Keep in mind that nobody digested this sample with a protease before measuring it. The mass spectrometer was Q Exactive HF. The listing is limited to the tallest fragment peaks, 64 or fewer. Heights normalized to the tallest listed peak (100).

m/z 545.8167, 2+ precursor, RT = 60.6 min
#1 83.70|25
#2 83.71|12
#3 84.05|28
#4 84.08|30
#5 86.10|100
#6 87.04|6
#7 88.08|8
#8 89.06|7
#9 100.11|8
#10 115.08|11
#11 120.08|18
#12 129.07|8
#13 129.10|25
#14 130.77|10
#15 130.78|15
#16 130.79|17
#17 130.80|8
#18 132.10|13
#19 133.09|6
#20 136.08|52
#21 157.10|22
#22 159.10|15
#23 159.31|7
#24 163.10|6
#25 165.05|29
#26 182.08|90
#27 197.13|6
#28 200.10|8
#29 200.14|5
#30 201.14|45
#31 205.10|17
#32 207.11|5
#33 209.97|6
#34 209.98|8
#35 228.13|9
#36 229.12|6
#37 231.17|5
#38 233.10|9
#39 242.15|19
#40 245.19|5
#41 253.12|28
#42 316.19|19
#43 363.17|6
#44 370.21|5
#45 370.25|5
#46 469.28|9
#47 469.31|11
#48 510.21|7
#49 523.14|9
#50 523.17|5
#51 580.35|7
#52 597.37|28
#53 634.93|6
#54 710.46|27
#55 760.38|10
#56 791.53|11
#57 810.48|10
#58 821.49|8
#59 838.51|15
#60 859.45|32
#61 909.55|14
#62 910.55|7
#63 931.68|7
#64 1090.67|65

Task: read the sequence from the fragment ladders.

Neutral mass 1089.619 Da (precursor m/z 545.8167, 2+).

b ladder from the N-terminus, baseline proton = 1.007:
b? 370.25: +369.24 = a gap, not read here
b? 469.31: +99.06 = V
b? 597.37: +128.06 = Q
b? 710.46: +113.09 = L/I
b? 838.51: +128.05 = Q
b? 909.55: +71.04 = A
Subtracting water and the last b ion from MH+: 163.07 = Y

Together the steps give {369.24}VQLQAY, with each open stretch written as its mass. I and L are not distinguished.

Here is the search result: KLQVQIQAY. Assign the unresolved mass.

KLQ accounts for the 369.24 gap (calc. 369.238).
Calculated mass 1089.618 Da; observed 1089.619 Da.

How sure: 0.99
Peak labels: 182.08: y1+, 253.12: y2+, 370.25: b3+, 469.31: b4+, 597.37: b5+, 710.46: b6+, 838.51: b7+, 909.55: b8+, 363.17: y3-H2O+, 580.35: b5-NH3+, 821.49: b7-NH3+, 370.21: int. QIQ, 469.28: int. LQVQ, 84.05: Imm-Q-NH3, 84.08: Imm-K-NH3, 86.10: Imm-L/I, 136.08: Imm-Y